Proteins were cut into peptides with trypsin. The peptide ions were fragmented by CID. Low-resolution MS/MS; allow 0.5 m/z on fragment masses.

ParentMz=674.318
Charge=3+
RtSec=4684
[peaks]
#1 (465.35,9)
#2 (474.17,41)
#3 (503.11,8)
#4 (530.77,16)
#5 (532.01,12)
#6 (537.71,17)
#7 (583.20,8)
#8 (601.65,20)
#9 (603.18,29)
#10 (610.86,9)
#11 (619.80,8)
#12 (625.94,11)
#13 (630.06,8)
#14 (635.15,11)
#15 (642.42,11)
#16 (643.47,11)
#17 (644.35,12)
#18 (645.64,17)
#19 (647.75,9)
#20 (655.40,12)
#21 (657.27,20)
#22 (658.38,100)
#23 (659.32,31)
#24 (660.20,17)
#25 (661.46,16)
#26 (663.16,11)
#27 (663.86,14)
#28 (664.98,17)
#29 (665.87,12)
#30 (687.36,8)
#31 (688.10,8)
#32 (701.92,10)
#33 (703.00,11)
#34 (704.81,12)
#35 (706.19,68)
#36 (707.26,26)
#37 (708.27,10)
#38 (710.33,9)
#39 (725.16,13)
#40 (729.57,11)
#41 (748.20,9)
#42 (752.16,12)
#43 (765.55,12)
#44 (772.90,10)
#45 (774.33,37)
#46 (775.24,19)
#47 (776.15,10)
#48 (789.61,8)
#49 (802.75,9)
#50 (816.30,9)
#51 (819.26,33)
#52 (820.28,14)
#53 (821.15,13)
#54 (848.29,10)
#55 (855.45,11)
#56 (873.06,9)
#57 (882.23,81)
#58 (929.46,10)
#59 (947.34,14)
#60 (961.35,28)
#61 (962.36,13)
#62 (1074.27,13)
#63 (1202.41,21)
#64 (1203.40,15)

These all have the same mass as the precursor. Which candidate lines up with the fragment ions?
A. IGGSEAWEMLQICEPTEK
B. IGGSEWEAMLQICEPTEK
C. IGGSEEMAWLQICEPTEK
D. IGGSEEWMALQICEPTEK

C, namely IGGSEEMAWLQICEPTEK. Matches (b and y ions) = 10 for A, 11 for B, 13 for C and 11 for D.

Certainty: confident
Peak assignments:
  474.17 y4
  530.77 y9++
  537.71 b10++
  601.65 b11++
  603.18 y5
  658.38 b12++
  706.19 y6
  707.26 y6 iso1
  774.33 b14++
  819.26 y7
  820.28 y7 iso1
  947.34 y8
  961.35 b9
  962.36 b9 iso1
  1202.41 b11
  1203.40 b11 iso1